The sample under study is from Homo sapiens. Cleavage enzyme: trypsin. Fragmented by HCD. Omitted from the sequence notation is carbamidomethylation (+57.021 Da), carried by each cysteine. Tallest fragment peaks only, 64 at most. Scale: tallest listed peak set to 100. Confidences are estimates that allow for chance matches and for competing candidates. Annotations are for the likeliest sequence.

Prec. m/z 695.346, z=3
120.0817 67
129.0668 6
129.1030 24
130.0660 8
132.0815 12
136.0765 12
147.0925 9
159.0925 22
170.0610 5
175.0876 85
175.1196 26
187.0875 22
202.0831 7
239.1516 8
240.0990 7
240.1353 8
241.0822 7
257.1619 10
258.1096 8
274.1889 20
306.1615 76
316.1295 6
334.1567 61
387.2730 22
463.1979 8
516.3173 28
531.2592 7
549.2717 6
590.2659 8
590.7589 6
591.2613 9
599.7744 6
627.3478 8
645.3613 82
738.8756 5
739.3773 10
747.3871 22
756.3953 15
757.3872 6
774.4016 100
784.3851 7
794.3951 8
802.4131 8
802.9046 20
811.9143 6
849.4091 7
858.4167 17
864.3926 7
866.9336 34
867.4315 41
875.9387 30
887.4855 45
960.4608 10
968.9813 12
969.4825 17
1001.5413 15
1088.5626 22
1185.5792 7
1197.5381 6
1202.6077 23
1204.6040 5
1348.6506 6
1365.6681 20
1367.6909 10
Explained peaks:
| m/z | ion |
|---|---|
| 175.12 | y1 +R |
| 274.19 | y2 +V |
| 387.27 | y3 +I |
| 516.32 | y4 +E |
| 645.36 | y5 +E |
| 774.40 | y6 +E |
| 887.49 | y7 +L |
| 1088.56 | y9 +SN |
| 1202.61 | y10 +N |
| 1365.67 | y11 +Y |
| 747.39 | y12^2 +K |
| 875.94 | y14^2 +EQ |
| 968.98 | y15^2 +W |
| 334.16 | b2 +FW |
| 463.20 | b3 +E |
| 591.26 | b4 +Q |
| 1197.54 | b9 |
| 257.16 | y2-NH3 |
| 627.35 | y5-H2O |
| 756.40 | y6-H2O |
| 1185.58 | y10-NH3 |
| 1348.65 | y11-NH3 |
| 738.88 | y12-NH3^2 |
| 802.41 | y13-H2O^2 |
| 802.90 | y13-NH3^2 |
| 866.93 | y14-H2O^2 |
| 867.43 | y14-NH3^2 |
| 960.46 | y15-NH3^2 |
| 590.27 | b9-H2O^2 |
| 590.76 | b9-NH3^2 |
| 306.16 | a2 |
| 202.08 | internal NS |
| 240.10 | internal EQ-H2O |
| 258.11 | internal EQ |
| 316.13 | internal WE |
| 549.27 | internal EQKY |
| 120.08 | imm. F |
| 136.08 | imm. Y |
| 159.09 | imm. W |
| 969.48 | y15^2 M+1 |
Peptide: FWEQKYNSNLEEEIVR - high, 99%
Share of listed intensity explained: 75% | Bonds covered: 14 of 15 | Protein: Ras association domain-containing protein 8 (RASSF8, Q8NHQ8)